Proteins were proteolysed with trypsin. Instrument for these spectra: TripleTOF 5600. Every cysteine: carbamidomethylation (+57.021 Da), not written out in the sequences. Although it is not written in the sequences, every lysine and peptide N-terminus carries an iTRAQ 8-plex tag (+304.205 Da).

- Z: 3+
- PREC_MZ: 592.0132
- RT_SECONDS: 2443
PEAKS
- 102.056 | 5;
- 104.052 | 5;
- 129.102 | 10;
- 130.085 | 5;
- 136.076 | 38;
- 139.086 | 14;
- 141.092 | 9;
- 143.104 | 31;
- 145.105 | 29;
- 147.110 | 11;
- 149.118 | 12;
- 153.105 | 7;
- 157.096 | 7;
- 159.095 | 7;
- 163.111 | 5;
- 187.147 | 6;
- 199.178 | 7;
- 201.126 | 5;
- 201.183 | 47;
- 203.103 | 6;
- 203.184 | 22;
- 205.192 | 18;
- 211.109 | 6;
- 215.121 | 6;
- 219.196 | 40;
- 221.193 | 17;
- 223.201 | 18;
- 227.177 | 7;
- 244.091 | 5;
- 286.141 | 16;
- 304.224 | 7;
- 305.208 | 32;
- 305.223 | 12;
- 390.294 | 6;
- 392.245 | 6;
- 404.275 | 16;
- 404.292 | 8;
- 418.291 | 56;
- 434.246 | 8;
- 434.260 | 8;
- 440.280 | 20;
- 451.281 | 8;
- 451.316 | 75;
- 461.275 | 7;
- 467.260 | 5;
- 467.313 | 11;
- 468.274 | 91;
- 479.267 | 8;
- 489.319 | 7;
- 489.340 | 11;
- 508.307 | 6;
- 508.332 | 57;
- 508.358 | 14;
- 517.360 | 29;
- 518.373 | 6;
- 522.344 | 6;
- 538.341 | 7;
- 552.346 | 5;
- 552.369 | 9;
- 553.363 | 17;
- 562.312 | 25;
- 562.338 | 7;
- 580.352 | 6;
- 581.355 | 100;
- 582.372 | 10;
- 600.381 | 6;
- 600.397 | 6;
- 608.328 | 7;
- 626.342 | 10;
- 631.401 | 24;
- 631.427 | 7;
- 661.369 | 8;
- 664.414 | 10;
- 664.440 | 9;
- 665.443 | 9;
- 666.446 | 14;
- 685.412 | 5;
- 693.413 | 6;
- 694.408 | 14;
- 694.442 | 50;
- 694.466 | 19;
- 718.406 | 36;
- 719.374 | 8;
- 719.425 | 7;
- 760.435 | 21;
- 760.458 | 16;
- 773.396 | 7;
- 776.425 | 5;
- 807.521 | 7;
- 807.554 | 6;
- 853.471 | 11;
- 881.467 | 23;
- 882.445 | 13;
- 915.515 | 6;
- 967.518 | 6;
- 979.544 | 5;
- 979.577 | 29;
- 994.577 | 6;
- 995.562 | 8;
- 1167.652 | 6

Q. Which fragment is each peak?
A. y1 at 451.316 | y2 at 508.332 | y4 at 664.440 | y7 at 967.518 | b1 at 468.274 | b2 at 581.355 | b3 at 694.442 | b4 at 807.521 | b6 at 979.577 | b8 at 1167.652 | a1 at 440.280 | a2 at 553.363 | a3 at 666.446 | int IGD at 286.141 | imm M at 104.052 | imm Y at 136.076

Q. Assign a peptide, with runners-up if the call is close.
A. YIIIGDMGVGK
Estimated confidence: high